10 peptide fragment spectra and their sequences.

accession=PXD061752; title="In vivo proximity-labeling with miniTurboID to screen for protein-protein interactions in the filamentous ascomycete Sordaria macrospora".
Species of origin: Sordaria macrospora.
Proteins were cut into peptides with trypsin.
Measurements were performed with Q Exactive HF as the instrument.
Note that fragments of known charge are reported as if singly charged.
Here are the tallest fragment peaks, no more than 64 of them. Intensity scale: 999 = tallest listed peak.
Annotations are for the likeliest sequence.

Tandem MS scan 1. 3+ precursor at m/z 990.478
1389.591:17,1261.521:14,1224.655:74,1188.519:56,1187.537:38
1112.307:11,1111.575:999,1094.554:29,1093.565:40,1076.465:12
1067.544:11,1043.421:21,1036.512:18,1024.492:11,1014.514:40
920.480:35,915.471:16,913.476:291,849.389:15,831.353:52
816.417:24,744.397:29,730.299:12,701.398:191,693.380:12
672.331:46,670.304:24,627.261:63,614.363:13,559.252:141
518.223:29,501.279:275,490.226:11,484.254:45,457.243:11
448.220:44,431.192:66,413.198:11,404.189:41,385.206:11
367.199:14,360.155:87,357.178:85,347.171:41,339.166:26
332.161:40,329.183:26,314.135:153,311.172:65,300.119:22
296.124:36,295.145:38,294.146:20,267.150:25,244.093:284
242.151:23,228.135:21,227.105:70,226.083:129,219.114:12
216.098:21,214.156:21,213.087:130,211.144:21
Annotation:
y4	501.279
y5	614.363
y6	701.398
y7	816.417
y8	913.476
y8++	457.243
y9	1014.514
y10	1111.575
y11	1224.655
b2	244.093
b3	357.178
b6	670.304
b11	1187.537
y4-NH3	484.254
y10-H2O	1093.565
y10-NH3	1094.554
b2-H2O	226.083
b3-H2O	339.166
a2	216.098
a3	329.183
internal IP	211.144
internal PD	213.087
internal QL-CO	214.156
internal FA	219.114
internal PE	227.105
internal NI	228.135
internal QL	242.151
internal PES-H2O	296.124
internal PDS	300.119
internal PES	314.135
internal FAQ	347.171
internal FPD	360.155
internal PDFA	431.192
internal PTDGF	518.223
internal PDFAQ	559.252
internal PESPTD	627.261
Putative peptide: ENIPESPTDGFPDFAQLPTPDSLPQTR
Probability correct: 0.90
Molecular formula: C131H197N33O46
Backbone bonds with an ion: 12 of 26
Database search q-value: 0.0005
Observed mass: 2968.412 Da

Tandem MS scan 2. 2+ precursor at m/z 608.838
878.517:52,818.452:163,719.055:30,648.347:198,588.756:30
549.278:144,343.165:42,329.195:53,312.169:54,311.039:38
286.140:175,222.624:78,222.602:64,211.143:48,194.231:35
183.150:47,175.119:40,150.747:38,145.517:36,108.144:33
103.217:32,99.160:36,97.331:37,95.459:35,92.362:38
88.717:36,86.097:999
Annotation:
y1	175.119
y3	329.195
y5	549.278
y6	648.347
y8	818.452
b3	286.140
y3-NH3	312.169
immonium L/I	86.097
Putative peptide: GDIIGIVGYPGR
Probability correct: 0.99
Molecular formula: C55H89N15O16
Backbone bonds with an ion: 6 of 11
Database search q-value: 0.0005
Observed mass: 1215.661 Da

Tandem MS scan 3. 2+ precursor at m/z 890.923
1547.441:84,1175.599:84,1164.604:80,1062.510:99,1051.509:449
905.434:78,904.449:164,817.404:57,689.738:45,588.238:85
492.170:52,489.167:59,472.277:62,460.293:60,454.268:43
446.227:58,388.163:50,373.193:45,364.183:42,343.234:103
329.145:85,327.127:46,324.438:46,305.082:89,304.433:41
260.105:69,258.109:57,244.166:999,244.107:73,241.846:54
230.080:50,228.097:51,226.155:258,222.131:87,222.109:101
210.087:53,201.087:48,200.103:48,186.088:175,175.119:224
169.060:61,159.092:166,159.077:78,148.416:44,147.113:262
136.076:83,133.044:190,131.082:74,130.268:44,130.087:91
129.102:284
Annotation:
y1	147.113
y2	244.166
y3	343.234
y4	472.277
y9	1062.510
y10	1175.599
b2	159.077
y1-H2O	129.102
y1-NH3	130.087
y2-H2O	226.155
y4-H2O	454.268
b3-H2O	228.097
b4-H2O	329.145
a2	131.082
internal C(+57.02)VL	373.193
internal NFDD	492.170
immonium C(cam)	133.044
Putative peptide: ASSTC(+57.02)VLNFDDVEVPK
Probability correct: 0.90
Molecular formula: C76H121N19O28S
Backbone bonds with an ion: 7 of 15
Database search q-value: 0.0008
Observed mass: 1779.831 Da

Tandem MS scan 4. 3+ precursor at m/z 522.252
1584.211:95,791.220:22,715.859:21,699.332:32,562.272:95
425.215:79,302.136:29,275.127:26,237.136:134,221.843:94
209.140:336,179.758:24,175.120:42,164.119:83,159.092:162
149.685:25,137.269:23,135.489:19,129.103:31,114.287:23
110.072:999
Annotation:
y1	175.120
y3	425.215
y4	562.272
y5	699.332
b2	237.136
a2	209.140
internal HH	275.127
internal VSD	302.136
immonium H	110.072
immonium W	159.092
Putative peptide: HVSDVAAWHHSYR
Probability correct: 0.90
Molecular formula: C70H97N23O19
Backbone bonds with an ion: 5 of 12
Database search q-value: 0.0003
Observed mass: 1563.734 Da

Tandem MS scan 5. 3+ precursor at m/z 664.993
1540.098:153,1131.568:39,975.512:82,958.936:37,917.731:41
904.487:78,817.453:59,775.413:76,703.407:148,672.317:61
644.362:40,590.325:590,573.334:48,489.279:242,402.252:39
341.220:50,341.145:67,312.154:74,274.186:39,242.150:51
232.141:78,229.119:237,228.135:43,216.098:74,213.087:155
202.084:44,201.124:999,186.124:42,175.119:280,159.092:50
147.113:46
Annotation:
y1	175.119
y2	274.186
y3	402.252
y4	489.279
y5	590.325
y6	703.407
y7	817.453
y8	904.487
y9	975.512
b2	229.119
b6	672.317
b3-H2O	312.154
a2	201.124
internal SN	202.084
internal NT	216.098
internal NL	228.135
Putative peptide: DLTENVNTMASNLTSQVR
Probability correct: 0.99
Molecular formula: C80H137N25O32S
Backbone bonds with an ion: 11 of 17
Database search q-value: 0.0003
Observed mass: 1991.957 Da

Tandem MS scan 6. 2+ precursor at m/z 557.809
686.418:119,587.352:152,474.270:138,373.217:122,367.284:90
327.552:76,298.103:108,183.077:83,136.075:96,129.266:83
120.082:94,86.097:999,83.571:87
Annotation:
y3	373.217
y4	474.270
y5	587.352
y6	686.418
b2-H2O	183.077
b3-H2O	298.103
immonium L/I	86.097
Putative peptide: EADLVLTPTR
Probability correct: 0.90
Molecular formula: C48H83N13O17
Backbone bonds with an ion: 4 of 9
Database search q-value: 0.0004
Observed mass: 1113.603 Da

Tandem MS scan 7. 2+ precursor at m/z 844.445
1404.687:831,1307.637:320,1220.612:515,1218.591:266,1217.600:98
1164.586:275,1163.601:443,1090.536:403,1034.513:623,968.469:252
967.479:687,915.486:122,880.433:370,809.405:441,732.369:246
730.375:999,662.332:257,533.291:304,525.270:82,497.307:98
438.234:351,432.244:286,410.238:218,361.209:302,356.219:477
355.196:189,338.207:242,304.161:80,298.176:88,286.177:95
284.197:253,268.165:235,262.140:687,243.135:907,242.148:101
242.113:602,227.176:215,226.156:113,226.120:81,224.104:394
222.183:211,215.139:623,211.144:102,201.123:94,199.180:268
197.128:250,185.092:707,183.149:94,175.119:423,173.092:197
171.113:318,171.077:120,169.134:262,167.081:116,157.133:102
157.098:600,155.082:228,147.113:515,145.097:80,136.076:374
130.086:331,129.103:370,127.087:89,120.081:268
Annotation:
y1	147.113
y2	262.140
y3	361.209
y4	432.244
y5	533.291
y6	662.332
y7	809.405
y8	880.433
y9	967.479
y11	1163.601
y12	1220.612
y13	1307.637
y14	1404.687
b2	171.113
b3	284.197
y1-H2O	129.103
y1-NH3	130.086
y10-NH3++	525.270
internal PSG-H2O	224.104
internal PSG	242.113
internal GLP	268.165
internal LPS	298.176
internal GLPS	355.196
internal PSGPV	438.234
immonium F	120.081
Putative peptide: LGLPSGPVSAFETAVDK
Probability correct: 0.99
Molecular formula: C76H122N18O25
Backbone bonds with an ion: 14 of 16
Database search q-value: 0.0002
Observed mass: 1686.875 Da

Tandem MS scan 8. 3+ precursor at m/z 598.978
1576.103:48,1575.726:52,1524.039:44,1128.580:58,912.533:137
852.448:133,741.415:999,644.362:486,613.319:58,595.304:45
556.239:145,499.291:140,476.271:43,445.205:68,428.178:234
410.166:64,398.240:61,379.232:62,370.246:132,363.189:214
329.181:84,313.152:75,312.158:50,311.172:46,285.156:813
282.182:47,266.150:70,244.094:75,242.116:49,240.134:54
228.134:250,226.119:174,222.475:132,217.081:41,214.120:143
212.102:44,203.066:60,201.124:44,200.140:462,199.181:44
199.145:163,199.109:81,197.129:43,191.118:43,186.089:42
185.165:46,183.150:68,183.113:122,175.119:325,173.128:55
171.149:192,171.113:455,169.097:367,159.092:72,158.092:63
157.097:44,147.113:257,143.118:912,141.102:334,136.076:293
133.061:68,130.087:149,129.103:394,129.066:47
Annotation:
y1	147.113
y3	363.189
y4	476.271
y6	644.362
y7	741.415
b2	171.113
b3	285.156
b4	398.240
b5	499.291
y1-H2O	129.103
y1-NH3	130.087
y8-NH3	852.448
a2	143.118
a4	370.246
internal AG	129.066
internal PA-CO	141.102
internal PA	169.097
internal LS-CO	173.128
internal LS-H2O	183.113
internal TP	199.109
internal NI-CO	200.140
internal LS	201.124
internal SD	203.066
internal VN	214.120
internal SE	217.081
internal QP	226.119
internal NI	228.134
internal DQ	244.094
internal PPA	266.150
internal PAL	282.182
internal NIT-H2O	311.172
internal PAGS	313.152
internal NIT	329.181
internal PPAL	379.232
internal SDQP	428.178
internal PAGSDQ	556.239
Putative peptide: AVNITPAGSDQPPALSEK
Probability correct: 0.99
Molecular formula: C77H127N21O28
Backbone bonds with an ion: 9 of 17
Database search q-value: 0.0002
Observed mass: 1793.912 Da

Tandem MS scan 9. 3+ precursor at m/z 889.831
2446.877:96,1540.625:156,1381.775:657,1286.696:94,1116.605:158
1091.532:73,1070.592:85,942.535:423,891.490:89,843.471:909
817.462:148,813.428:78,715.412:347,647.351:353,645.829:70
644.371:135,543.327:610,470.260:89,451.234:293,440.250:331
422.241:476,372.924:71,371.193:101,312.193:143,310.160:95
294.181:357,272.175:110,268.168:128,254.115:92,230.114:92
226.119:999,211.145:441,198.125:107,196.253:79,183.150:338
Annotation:
y5	543.327
y6	644.371
y7	715.412
y8	843.471
y8++	422.241
y9	942.535
y10	1070.592
y13	1381.775
b3	268.168
b8	817.462
b13	1286.696
internal PL-CO	183.150
internal PQ-CO	198.125
internal PL	211.145
internal PQ	226.119
internal TQ	230.114
internal PVP	294.181
internal PLT	312.193
internal VPSS	371.193
internal PLTQ	440.250
internal PQPQ	451.234
internal PSSVV	470.260
internal PQPQPV	647.351
Putative peptide: AVPQPQPVPSSVVPLTQVQATPAVTR
Probability correct: 0.90
Molecular formula: C119H199N33O36
Backbone bonds with an ion: 9 of 25
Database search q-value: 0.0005
Observed mass: 2666.471 Da

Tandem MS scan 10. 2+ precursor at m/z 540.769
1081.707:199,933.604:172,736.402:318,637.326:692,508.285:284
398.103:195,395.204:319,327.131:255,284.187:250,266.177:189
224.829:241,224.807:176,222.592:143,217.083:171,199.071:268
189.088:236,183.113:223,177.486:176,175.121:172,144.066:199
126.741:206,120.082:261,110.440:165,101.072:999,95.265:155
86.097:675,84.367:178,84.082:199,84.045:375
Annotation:
y1	175.121
y3	395.204
y4	508.285
y5	637.326
y6	736.402
b2	217.083
b2-H2O	199.071
b3-H2O	327.131
a2	189.088
immonium E-H2O	84.045
immonium L/I	86.097
immonium Q	101.072
Putative peptide: DTQVELYGR
Probability correct: 0.99
Molecular formula: C46H73N13O17
Backbone bonds with an ion: 6 of 8
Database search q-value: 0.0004
Observed mass: 1079.523 Da